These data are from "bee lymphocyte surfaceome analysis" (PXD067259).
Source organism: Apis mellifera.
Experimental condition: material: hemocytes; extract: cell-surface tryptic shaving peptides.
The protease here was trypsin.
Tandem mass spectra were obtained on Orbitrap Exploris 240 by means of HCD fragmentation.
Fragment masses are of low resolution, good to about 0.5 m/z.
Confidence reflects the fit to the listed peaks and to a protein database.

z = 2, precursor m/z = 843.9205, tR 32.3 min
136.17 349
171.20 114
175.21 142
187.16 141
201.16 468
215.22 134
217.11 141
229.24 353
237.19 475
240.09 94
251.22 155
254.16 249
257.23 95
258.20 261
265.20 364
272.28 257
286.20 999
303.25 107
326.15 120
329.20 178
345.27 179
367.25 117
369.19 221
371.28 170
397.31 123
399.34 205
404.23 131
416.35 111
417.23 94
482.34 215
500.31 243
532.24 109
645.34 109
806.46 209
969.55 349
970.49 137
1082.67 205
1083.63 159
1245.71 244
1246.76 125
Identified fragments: 175.21 (y1+), 303.25 (y2+), 416.35 (y3+), 806.46 (y7+), 969.55 (y8+), 1082.67 (y9+), 1245.71 (y10+), 258.20 (b3+), 329.20 (b4+), 286.20 (y2-NH3+), 399.34 (y3-NH3+), 240.09 (b3-H2O+), 136.17 (Y immonium), 970.49 (y8+ M+1), 1083.63 (y9+ M+1), 1246.76 (y10+ M+1)
Call: AGEALYLYSSSELQR, probability 99%
Calculated mass: 1685.8261 Da
Mass error: +0.2 ppm
Intensity explained: 45%
Bonds covered: 9 of 14
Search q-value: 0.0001
Order taken from the database: A1-E3, S9-E12